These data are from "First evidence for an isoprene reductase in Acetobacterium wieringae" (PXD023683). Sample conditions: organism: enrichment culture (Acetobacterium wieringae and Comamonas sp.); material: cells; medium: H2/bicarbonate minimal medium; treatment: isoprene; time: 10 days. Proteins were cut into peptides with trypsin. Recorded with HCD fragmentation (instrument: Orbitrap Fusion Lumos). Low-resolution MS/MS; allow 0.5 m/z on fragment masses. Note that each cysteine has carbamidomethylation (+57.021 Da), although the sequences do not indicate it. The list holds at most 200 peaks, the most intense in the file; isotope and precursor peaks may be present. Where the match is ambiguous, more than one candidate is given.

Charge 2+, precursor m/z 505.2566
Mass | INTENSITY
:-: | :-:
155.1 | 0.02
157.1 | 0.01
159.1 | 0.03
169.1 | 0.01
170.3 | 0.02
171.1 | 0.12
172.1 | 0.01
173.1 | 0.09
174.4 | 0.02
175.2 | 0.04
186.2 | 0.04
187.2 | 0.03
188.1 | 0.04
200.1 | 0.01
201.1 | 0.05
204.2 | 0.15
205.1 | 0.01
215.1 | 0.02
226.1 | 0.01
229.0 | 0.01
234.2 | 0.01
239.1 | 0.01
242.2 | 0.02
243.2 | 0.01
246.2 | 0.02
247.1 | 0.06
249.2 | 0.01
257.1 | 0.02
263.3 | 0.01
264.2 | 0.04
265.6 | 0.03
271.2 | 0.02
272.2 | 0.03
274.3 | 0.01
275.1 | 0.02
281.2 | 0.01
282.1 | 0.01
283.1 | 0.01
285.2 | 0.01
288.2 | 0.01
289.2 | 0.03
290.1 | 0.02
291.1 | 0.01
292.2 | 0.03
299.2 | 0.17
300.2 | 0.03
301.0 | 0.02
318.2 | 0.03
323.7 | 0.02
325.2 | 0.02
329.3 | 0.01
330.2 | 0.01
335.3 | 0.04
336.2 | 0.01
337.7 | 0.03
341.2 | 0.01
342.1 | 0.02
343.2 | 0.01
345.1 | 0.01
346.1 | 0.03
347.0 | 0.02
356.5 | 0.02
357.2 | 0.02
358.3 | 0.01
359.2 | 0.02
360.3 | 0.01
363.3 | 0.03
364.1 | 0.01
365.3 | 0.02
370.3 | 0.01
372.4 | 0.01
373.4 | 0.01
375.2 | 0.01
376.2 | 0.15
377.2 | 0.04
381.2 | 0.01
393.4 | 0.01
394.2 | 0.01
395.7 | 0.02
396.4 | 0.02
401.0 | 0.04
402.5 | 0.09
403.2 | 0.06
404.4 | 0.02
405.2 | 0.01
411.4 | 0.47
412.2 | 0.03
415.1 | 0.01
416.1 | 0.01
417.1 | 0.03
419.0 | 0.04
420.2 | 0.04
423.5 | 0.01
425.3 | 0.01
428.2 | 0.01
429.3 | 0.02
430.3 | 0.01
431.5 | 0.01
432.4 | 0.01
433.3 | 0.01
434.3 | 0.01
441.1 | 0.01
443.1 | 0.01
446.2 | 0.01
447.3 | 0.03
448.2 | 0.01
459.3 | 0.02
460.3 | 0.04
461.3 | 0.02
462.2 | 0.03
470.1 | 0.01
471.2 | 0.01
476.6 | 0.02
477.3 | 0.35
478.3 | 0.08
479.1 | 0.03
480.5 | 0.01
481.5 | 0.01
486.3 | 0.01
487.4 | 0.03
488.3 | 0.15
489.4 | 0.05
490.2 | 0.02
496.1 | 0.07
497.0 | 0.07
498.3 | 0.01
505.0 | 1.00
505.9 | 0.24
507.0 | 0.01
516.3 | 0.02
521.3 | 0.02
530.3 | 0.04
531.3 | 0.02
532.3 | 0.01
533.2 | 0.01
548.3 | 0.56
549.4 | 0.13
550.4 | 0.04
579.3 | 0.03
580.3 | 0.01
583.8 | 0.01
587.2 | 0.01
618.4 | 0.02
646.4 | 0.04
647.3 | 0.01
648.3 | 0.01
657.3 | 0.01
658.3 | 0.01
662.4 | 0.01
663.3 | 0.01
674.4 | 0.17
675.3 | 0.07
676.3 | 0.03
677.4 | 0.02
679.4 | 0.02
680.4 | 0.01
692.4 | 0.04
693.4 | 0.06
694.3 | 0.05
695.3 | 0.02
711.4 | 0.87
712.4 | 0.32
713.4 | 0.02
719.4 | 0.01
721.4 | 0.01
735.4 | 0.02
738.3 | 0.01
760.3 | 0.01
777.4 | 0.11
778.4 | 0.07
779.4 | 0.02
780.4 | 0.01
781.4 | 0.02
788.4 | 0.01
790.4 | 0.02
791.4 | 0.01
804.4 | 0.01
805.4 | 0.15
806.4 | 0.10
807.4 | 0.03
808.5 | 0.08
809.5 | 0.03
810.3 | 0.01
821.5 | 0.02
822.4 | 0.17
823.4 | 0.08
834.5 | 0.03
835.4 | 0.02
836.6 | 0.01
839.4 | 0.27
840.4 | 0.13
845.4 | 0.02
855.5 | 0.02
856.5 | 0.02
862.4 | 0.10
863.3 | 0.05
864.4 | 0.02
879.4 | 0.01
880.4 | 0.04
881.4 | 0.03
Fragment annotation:
171.1	b2
175.2	y1
272.2	y2-NH3
289.2	y2
299.2	b3
359.2	y3-NH3
376.2	y3
377.2	y3 isotope
411.4	y7-H2O 2+
459.3	y4-H2O
460.3	y4-NH3
462.2	b4
477.3	y4
478.3	y4 isotope
496.1	precursor-H2O 2+
530.3	y5-H2O
548.3	y5
549.4	y5 isotope
711.4	y6
712.4	y6 isotope
822.4	y7-NH3
823.4	y7-NH3 isotope
839.4	y7
840.4	y7 isotope
Putative peptide: GLQYATSNR
Posterior probability: 99%
Mass error: -0.2 ppm; Bonds covered: 7 of 8; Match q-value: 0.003; Stretches of unproven order: G1-L2